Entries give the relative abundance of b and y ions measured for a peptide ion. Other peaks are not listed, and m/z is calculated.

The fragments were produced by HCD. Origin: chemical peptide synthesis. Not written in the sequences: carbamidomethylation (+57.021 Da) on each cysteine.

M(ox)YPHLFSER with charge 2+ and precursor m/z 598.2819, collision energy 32
[175.119 1206] (y_1)
[304.162 125] (y_2)
[311.106 947] (b_2)
[391.194 746] (y_3)
[394.706 3398] (y_6 2+)
[408.159 454] (b_3)
[443.233 9999] (y_7 2+)
[524.764 432] (y_8 2+)
[538.262 2486] (y_4)
[545.218 383] (b_4)
[651.346 3737] (y_5)
[658.302 249] (b_5)
[788.405 1743] (y_6)
[805.370 109] (b_6)
[885.458 7904] (y_7)
[892.402 29] (b_7)
[1021.445 62] (b_8)
[1048.521 308] (y_8)

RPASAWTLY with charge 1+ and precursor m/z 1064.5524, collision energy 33
[254.161 6201] (b_2)
[325.198 1671] (b_3)
[412.230 2462] (b_4)
[483.267 3652] (b_5)
[582.292 1384] (y_4)
[770.394 2505] (b_7)
[883.478 9999] (b_8)
[908.451 3903] (y_8)

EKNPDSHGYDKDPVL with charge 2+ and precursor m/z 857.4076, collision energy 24
[258.145 936] (b_2)
[328.223 7719] (y_3)
[372.188 2079] (b_3)
[443.250 876] (y_4)
[571.345 1373] (y_5)
[584.267 1215] (b_5)
[636.286 518] (b_11 2+)
[671.817 710] (y_12 2+)
[693.800 1365] (b_12 2+)
[728.839 2390] (y_13 2+)
[742.326 809] (b_13 2+)
[791.860 9999] (b_14 2+)
[792.886 898] (y_14 2+)
[808.358 939] (b_7)
[906.457 820] (y_8)
[1043.516 427] (y_9)
[1130.548 1120] (y_10)
[1143.470 1274] (b_10)
[1271.565 1150] (b_11)
[1342.627 2330] (y_12)
[1386.592 5219] (b_12)